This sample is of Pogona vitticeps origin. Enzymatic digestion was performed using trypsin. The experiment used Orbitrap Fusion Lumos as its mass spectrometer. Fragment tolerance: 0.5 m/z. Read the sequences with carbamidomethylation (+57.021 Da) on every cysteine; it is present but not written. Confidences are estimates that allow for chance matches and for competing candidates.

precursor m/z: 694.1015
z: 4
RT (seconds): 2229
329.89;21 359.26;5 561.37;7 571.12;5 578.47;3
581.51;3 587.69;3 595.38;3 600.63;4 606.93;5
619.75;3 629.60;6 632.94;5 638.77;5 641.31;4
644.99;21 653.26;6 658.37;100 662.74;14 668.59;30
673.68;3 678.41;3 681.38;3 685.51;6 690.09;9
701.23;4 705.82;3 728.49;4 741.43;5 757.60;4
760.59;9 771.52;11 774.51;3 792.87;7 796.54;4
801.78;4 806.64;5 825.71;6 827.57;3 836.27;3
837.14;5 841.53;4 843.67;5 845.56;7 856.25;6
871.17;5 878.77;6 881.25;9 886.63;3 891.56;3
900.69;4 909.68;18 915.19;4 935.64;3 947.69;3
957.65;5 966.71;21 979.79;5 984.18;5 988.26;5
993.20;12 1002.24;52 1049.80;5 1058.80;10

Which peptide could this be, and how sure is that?
* FVNKLGHQTKSTSSSSAGNALPSDSPR (0.99)

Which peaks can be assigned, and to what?
  329.89 y6²⁺
  359.26 y3
  561.37 y5
  644.99 b19³⁺
  658.37 y6
  668.59 b20³⁺
  690.09 parent-H2O⁴⁺
  771.52 y7
  796.54 b7
  881.25 b17²⁺
  909.68 b18²⁺
  966.71 b19²⁺
  993.20 b20-H2O²⁺
  1002.24 b20²⁺
  1058.80 b21²⁺

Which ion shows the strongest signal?
The signal at m/z 658.37 corresponds to y6, namely the last 6 residues (PSDSPR), charge 1+.